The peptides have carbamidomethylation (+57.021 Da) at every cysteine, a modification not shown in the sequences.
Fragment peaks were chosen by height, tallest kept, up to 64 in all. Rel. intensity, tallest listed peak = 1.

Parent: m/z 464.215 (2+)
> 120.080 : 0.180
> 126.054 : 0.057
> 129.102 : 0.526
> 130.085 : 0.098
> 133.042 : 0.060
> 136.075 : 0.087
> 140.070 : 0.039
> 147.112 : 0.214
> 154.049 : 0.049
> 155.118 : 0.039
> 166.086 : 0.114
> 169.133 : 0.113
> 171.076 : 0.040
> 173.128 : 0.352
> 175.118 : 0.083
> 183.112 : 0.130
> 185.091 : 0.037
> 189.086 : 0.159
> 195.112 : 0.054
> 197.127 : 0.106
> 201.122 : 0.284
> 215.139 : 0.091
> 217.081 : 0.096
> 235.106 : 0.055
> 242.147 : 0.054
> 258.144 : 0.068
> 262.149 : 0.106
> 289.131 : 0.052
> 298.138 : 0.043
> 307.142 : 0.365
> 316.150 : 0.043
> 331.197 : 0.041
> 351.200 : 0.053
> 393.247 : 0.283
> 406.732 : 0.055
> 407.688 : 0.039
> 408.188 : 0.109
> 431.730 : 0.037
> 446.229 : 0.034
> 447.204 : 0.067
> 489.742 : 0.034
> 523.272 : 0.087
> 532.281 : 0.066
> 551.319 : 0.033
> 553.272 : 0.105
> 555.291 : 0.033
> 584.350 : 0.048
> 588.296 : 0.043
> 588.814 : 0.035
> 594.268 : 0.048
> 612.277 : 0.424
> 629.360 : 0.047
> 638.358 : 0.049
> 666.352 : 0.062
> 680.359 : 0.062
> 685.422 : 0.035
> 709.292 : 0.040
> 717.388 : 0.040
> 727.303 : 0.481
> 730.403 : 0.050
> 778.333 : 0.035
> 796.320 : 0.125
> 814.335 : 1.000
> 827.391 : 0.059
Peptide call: ISDFGTCK
Probability correct: 0.99
PTMs: only the fixed ones
Calculated monoisotopic mass: 926.4168 Da
Intensity explained: 61%
Cleavages seen: 6 of 7
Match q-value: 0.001
From protein: Mitogen-activated protein kinase kinase kinase nsy-1 (nsy-1, Q21029)
Position in protein: 807-814
Observed mass: 926.415 Da
Residues whose order the peaks leave open: F4-G5
Peak labels: 814.335 = y7; 129.102 = y1-H2O; 727.303 = y6; 612.277 = y5; 307.142 = y2; 173.128 = a2; 201.122 = b2; 147.112 = y1; 120.080 = Imm-F; 183.112 = b2-H2O; 796.320 = y7-H2O; 408.188 = y3; 130.085 = y1-NH3; 447.204 = y4-H2O; 133.042 = Imm-C(cam); 289.131 = y2-H2O; 594.268 = y5-H2O; 316.150 = b3; 298.138 = b3-H2O; 709.292 = y6-H2O

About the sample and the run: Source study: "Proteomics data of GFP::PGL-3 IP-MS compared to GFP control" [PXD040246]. In terms of species, the sample is from Caenorhabditis elegans. Sample details: material: embryos; treatment: heat stress (26 °C); extract: GFP-Trap immunoprecipitation. Protein cleavage by trypsin. Instrument = Orbitrap Exploris 480; fragmentation = HCD.